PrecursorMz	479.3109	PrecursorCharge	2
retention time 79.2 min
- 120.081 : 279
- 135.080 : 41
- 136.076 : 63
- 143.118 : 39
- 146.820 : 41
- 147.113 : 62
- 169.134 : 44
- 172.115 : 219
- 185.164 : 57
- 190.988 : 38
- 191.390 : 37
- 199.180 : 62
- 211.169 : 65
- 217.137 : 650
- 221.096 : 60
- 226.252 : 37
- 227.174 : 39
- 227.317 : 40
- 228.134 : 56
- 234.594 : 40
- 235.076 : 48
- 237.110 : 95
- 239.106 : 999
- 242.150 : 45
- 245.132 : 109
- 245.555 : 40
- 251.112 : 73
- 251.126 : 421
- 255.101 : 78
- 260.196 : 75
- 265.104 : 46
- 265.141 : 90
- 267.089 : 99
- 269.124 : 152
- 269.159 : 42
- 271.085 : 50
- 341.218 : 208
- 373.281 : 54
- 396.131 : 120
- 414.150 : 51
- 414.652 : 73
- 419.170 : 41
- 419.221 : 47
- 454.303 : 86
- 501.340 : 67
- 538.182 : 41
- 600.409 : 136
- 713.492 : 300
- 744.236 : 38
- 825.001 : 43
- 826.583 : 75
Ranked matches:
1. MILVQILK	confident, 99%
Monoisotopic mass: 956.6093 Da
Mass error: -2.1 ppm
Share of listed intensity explained: 31%
Bonds covered: 7 of 7
Neutral mass: 956.607 Da
Specificity: one end was not made by the enzyme
Order not fixed by the main ion series: none
Marked peaks: 147.113 (y1); 217.137 (a2); 245.132 (b2); 260.196 (y2); 341.218 (int(LVQ)); 373.281 (y3); 454.303 (int(ILVQ)); 501.340 (y4); 600.409 (y5); 713.492 (y6); 826.583 (y7)

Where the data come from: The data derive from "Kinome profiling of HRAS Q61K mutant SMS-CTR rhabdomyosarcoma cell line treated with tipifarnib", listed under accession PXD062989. The specimen is from Homo sapiens. Recorded for this sample: strain: SMS-CTR; material: rhabdomyosarcoma cell line; genotype: HRAS Q61K mutant; extract: multiplexed kinase inhibitor bead enrichment. The sample was digested using trypsin. Tandem mass spectra were obtained on Q Exactive HF by means of HCD fragmentation.